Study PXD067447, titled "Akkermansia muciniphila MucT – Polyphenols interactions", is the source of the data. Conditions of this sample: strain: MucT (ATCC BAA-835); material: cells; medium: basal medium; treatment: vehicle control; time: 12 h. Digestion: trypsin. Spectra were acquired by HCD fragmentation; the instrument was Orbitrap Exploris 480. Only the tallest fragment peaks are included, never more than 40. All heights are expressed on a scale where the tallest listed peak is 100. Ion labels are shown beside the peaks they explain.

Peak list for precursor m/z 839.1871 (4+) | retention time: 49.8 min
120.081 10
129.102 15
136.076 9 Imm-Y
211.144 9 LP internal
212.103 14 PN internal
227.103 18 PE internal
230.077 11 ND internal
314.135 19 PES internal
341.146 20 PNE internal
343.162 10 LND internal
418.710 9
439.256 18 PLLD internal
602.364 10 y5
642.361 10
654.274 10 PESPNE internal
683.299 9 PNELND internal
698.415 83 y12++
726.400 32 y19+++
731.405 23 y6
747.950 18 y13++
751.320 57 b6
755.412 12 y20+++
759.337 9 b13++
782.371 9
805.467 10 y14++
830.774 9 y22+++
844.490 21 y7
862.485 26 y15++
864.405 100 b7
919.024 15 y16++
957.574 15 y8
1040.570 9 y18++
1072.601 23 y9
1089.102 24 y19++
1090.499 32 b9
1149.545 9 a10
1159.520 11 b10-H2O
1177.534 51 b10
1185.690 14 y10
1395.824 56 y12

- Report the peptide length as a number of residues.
  29 amino acid residues.

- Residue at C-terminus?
  R = arginine.

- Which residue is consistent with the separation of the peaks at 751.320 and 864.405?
  The difference is 113.085, which corresponds to leucine or isoleucine (L/I), residue mass 113.084.

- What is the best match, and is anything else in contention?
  {"MYRGQDLPESPNELNDVPLLDILEEKLGR": "almost certain, 99%"}

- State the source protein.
  Non-specific serine/threonine protein kinase (Amuc_1769, B2UMN1), residues 91 to 119.

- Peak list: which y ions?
  y5, y6, y7, y8, y9, y10, y12, y13, y14, y15, y16, y18, y19, y20 and y22.

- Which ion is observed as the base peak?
  The annotation at m/z 864.405 is b7, which stands for the first 7 residues (MYRGQDL), charge 1+.

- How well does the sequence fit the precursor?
  theoretical_mz=839.1816; error=+6.6 ppm.